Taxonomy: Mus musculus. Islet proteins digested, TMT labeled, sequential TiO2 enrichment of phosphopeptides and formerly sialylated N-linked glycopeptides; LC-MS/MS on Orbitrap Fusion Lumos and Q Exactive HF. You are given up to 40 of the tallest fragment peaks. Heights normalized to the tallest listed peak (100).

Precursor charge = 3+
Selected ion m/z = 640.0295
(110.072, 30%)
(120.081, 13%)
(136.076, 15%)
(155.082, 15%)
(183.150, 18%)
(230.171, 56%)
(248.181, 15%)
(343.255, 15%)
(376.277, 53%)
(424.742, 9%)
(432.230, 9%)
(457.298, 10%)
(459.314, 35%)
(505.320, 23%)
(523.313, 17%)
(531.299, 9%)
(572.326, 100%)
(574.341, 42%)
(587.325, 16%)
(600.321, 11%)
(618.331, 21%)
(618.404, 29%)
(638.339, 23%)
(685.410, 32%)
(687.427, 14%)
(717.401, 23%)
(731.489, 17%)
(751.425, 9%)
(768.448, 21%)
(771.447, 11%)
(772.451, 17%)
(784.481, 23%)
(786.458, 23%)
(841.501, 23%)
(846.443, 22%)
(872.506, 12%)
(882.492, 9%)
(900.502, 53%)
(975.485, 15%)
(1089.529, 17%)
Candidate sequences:
1. [+229.1629]-LNN[+0.9840]ITNIGPLDM[+15.9949]K[+229.1629] - 95%
Monoisotopic mass: 1917.0647 Da; Error: +1.0 ppm; Share of listed intensity explained: 64%; Cleavages seen: 11 of 12; Protein's organism: Mus musculus; Residues the ladder does not order: I7-G8
What each peak is:
- 376.277: y1 +K[+229.1629]
- 523.313: y2 +M[+15.9949]
- 638.339: y3 +D
- 751.425: y4 +L
- 424.742: y5 2+ +P
- 343.255: b1 +[+229.1629]-L
- 457.298: b2 +N
- 572.326: b3 +N[+0.9840]
- 685.410: b4 +I
- 786.458: b5 +T
- 900.502: b6 +N
- 459.314: y2-CH4SO
- 574.341: y3-CH4SO
- 687.427: y4-CH4SO
- 784.481: y5-CH4SO
- 841.501: y6-CH4SO
- 768.448: b5-H2O
- 882.492: b6-H2O
- 872.506: a6
- 155.082: int GP
- 230.171: intact tag